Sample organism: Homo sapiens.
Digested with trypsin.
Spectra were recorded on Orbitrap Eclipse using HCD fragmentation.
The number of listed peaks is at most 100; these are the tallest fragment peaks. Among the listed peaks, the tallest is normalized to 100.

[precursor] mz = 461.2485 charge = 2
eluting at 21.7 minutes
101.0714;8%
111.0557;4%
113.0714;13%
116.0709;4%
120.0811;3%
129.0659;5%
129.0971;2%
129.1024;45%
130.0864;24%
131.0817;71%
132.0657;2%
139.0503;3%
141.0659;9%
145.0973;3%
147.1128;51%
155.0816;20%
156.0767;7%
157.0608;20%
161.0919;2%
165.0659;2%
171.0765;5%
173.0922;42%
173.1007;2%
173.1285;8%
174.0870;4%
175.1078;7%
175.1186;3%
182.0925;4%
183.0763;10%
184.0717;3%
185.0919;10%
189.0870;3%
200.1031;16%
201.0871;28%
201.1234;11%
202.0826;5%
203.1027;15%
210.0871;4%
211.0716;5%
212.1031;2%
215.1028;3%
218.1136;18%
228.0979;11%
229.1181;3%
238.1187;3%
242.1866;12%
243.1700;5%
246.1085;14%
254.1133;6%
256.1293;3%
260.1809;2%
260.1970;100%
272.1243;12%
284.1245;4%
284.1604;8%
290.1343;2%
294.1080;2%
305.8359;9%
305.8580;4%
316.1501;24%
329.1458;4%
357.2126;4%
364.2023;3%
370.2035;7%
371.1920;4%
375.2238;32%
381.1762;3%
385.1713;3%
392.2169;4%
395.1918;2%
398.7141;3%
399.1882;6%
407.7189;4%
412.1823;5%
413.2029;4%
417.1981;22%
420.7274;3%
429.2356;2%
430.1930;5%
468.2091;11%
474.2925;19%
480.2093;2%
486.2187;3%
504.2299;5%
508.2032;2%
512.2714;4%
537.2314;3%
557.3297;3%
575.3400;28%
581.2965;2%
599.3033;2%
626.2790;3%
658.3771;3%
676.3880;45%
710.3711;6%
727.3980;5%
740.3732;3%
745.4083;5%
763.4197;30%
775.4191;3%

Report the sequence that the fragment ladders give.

Precursor m/z 461.2485, charge 2+, neutral mass 920.482 Da.

y ladder (C-terminus first), start = water + proton (19.018):
y1 147.1128: +128.0950 = K
y2 260.1970: +113.0842 = L/I
y3 375.2238: +115.0268 = D
y4 474.2925: +99.0687 = V
y5 575.3400: +101.0475 = T
y6 676.3880: +101.0480 = T
y7 763.4197: +87.0317 = S
Remainder from the last y ion to MH+: 158.07 = T with the terminal +57.02

Matched peptide: (+57.02)-TSTTVDLK. Calculated mass: 920.481 Da. The ladders do not distinguish L from I.

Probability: 85%
Ions assigned:
| m/z | ion |
|---|---|
| 260.1970 | y2 |
| 131.0817 | a1 |
| 147.1128 | y1 |
| 129.1024 | y1-H2O |
| 676.3880 | y6 |
| 375.2238 | y3 |
| 763.4197 | y7 |
| 575.3400 | y5 |
| 130.0864 | y1-NH3 |
| 316.1501 | TVD internal |
| 417.1981 | TTVD internal |
| 474.2925 | y4 |
| 218.1136 | a2 |
| 203.1027 | TT internal |
| 246.1085 | b2 |
| 272.1243 | STT-H2O internal |
| 242.1866 | y2-H2O |
| 228.0979 | b2-H2O |
| 201.1234 | TV internal |
| 185.0919 | TT-H2O internal |
| 173.1285 | TV-CO internal |
| 175.1078 | TT-CO internal |
| 745.4083 | y7-H2O |
| 171.0765 | ST-H2O internal |
| 430.1930 | b4-H2O |
| 243.1700 | y2-NH3 |
| 329.1458 | b3-H2O |
| 357.2126 | y3-H2O |
| 189.0870 | ST internal |
| 658.3771 | y6-H2O |
| 215.1028 | VD internal |
| 229.1181 | DL internal |
| 557.3297 | y5-H2O |
| 161.0919 | ST-CO internal |
| 429.2356 | TVDL internal |
| 290.1343 | STT internal |